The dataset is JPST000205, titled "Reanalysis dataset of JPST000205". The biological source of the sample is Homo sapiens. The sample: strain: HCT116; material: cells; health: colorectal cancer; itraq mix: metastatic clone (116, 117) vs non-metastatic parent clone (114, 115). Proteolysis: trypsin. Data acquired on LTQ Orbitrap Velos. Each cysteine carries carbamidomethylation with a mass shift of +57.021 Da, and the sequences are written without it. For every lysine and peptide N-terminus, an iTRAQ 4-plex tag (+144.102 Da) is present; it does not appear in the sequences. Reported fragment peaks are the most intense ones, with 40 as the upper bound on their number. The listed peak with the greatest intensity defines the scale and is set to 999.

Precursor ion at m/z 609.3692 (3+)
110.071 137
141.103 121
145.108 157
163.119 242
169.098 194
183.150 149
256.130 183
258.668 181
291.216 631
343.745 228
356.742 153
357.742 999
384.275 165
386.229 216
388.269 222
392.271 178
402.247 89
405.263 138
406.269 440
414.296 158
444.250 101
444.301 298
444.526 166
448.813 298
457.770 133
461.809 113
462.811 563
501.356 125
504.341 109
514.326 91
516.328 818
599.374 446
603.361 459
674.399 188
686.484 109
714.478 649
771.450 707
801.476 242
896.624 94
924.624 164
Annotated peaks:
m/z 291.216: y1 +K
m/z 516.328: y3 +PQ
m/z 258.668: y3++
m/z 603.361: y4 +S
m/z 674.399: y5 +A
m/z 771.450: y6 +P
m/z 386.229: y6++
m/z 504.341: b2 +SK
m/z 714.478: b4 +PI
m/z 357.742: b4++
m/z 406.269: b5++ +P
m/z 924.624: b6 +I
m/z 462.811: b6++
m/z 402.247: y2-NH3
m/z 686.484: a4
m/z 896.624: a6
m/z 141.103: int PA-CO
m/z 169.098: int PA
m/z 256.130: int PAS
m/z 145.108: cleaved tag
Peptide candidates:
  SKPIPIMPASPQK 0.99
Modifications: only the fixed ones
Calculated mass: 1825.0861 Da
Precursor mass error: -0.2 ppm
Cleavages seen: 9 of 12
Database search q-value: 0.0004
Source protein: Dynamin-1-like protein (DNM1L, O00429)
Residues: 607-619
Species: Homo sapiens
Precursor neutral mass: 1825.086 Da